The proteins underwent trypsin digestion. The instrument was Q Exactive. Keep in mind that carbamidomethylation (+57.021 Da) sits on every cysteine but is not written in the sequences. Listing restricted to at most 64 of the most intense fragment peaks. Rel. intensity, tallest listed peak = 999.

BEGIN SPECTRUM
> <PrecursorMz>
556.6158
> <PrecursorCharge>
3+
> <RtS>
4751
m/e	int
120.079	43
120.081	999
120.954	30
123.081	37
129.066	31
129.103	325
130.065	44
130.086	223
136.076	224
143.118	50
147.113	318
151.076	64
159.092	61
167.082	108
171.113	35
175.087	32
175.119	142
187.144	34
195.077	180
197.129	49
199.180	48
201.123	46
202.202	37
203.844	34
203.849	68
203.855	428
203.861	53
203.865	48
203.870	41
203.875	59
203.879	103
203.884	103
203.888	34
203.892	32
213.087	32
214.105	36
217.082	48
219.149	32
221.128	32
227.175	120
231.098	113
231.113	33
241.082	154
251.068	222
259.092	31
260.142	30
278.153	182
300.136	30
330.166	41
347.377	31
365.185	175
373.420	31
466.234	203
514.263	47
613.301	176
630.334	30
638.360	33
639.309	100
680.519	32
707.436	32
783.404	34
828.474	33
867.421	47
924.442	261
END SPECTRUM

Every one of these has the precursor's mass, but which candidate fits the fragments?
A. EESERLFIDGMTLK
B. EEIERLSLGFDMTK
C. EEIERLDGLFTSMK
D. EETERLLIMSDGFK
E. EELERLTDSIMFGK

EEIERLDGLFTSMK (C).

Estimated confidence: 99%
Annotated peaks: 120.081 [immonium F], 129.103 [y1-18], 130.086 [y1-17], 143.118 [int GL-28], 147.113 [y1], 171.113 [int GL], 231.098 [a2], 241.082 [b2-18], 259.092 [b2], 260.142 [y2-18], 278.153 [y2], 365.185 [y3], 466.234 [y4], 514.263 [int ERLD], 613.301 [y5], 639.309 [b5-18], 783.404 [y7], 867.421 [b7-18], 924.442 [b8-18]